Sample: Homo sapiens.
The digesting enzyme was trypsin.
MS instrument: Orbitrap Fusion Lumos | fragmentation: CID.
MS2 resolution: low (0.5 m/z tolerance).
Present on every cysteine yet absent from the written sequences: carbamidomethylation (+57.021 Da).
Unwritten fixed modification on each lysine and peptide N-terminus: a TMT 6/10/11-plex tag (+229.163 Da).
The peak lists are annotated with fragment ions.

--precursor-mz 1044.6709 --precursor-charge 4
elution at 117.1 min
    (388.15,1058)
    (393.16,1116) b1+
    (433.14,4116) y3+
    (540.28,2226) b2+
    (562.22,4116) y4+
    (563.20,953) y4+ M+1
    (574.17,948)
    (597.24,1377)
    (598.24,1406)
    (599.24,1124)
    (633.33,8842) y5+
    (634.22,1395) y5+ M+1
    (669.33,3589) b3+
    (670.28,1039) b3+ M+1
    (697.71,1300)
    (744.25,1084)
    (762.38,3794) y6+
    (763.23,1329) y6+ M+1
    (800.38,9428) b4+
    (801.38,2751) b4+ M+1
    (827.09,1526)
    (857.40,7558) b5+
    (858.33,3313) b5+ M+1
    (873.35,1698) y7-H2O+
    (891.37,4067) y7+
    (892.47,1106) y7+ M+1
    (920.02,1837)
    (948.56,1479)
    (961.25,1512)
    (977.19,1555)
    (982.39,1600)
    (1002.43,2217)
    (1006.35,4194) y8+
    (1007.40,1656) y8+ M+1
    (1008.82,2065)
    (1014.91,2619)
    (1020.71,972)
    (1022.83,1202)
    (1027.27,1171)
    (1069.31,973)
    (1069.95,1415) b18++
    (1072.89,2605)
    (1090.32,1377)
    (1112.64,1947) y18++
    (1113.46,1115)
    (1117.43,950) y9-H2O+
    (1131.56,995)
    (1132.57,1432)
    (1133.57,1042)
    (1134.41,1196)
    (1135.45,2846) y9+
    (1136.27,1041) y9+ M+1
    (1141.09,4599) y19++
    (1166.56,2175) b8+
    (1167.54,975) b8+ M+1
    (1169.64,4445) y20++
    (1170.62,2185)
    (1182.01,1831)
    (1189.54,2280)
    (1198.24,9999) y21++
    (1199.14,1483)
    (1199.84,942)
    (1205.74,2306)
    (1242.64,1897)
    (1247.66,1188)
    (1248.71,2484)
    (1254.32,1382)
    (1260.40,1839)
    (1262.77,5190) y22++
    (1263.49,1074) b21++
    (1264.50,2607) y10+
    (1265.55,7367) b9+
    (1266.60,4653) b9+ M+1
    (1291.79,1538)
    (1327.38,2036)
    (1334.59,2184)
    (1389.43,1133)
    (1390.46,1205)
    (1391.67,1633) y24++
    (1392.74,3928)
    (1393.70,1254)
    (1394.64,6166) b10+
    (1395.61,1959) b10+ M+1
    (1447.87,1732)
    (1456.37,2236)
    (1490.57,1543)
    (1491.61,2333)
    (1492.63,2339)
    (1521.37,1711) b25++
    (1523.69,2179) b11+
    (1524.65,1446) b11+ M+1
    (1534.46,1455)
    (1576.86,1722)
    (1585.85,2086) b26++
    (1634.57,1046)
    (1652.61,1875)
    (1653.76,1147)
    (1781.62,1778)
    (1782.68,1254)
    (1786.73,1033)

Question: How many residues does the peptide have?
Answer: Its length is 34 residues.

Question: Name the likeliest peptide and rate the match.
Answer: YFEMGPPDVEEEEGGGQGEEEEEEEEDEEAEEER
P(correct): 0.99

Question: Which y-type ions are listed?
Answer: y3, y4, y5, y6, y7, y8, y9, y10, y18, y19, y20, y21, y22 and y24.

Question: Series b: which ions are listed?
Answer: b1, b2, b3, b4, b5, b8, b9, b10, b11, b18, b21, b25 and b26.

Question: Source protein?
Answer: Nischarin (NISCH, Q9Y2I1), residues 654 to 687.